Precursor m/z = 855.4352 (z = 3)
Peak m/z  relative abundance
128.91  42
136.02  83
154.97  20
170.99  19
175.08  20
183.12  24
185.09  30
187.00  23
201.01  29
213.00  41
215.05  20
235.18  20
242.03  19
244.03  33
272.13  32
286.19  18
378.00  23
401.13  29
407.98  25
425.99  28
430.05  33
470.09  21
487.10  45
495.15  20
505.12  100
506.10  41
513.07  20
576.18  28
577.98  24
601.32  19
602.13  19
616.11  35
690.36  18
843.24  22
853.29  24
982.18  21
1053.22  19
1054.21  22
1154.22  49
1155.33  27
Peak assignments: none made
Best hit: unidentified

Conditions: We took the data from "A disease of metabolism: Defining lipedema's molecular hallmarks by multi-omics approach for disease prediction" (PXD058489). Material from Homo sapiens was analysed. Enzyme: trypsin. MS instrument: Orbitrap Fusion Lumos. Fragment tolerance: 0.5 m/z.